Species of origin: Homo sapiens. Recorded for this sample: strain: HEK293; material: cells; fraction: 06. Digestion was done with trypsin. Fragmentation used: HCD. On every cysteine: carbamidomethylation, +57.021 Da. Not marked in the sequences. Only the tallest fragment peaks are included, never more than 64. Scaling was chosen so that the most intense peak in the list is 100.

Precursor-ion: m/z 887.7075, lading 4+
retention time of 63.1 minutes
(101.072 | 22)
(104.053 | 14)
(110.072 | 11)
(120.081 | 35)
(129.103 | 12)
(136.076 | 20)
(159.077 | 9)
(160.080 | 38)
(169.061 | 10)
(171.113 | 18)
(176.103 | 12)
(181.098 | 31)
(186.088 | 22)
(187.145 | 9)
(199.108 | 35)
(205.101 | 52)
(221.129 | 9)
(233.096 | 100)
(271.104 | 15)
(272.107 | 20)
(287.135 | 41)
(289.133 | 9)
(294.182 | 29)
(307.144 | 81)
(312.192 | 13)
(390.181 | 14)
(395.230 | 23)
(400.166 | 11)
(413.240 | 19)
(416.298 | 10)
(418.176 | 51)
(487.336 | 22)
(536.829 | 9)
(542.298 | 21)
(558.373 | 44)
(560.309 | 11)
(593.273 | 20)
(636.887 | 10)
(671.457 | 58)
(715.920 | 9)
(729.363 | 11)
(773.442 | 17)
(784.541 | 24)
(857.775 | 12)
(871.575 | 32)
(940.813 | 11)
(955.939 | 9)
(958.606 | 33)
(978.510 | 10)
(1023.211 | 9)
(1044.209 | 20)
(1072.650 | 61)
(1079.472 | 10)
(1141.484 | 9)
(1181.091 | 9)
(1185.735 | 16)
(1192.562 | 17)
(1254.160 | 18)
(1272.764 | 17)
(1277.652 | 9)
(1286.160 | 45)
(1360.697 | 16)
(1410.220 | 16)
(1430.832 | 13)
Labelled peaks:
416.298: y3 +LRK
487.336: y4 +A
558.373: y5 +A
671.457: y6 +L
784.541: y7 +I
871.575: y8 +S
958.606: y9 +S
1072.650: y10 +N
536.829: y10^2+
1185.735: y11 +L
1272.764: y12 +S
636.887: y12^2+
1430.832: y14 +GT
715.920: y14^2+
773.442: y15^2+ +D
1181.091: y22^2+
1286.160: y24^2+ +PI
857.775: y24^3+
1410.220: y26^2+ +TF
1044.209: y29^3+ +PTI
233.096: b2 +MT
418.176: b4 +GQ
729.363: b7 +PTI
129.103: y1-H2O
1254.160: y24-CH4SO^2+
1277.652: y24-NH3^2+
272.107: b3-H2O
400.166: b4-H2O
1079.472: b20-NH3^2+
205.101: a2
390.181: a4
159.077: internal TG
171.113: internal PT-CO
181.098: internal PT-H2O
186.088: internal GQ
199.108: internal PT
287.135: internal TGQ
294.182: internal PTI-H2O
312.192: internal PTI
413.240: internal PTIT
560.309: internal PTITF
101.072: Imm-Q
104.053: Imm-M
110.072: Imm-H
120.081: Imm-F
Best match: MTGQPTITFPISHSM[Oxidation]LDEDGTSLNSSILAALRK
Chance of being right: 99%
PTMs: oxidation on M15
Elemental formula: C152H251N41O52S2
Calculated monoisotopic mass: 3546.7698 Da
Explained intensity: 76%
Protein's organism: Homo sapiens
Residues the ladder does not order: M1-T2, G3-Q4, P5-I7, T8-F9, P10-I11, S12-E18, G20-T21, L31-K33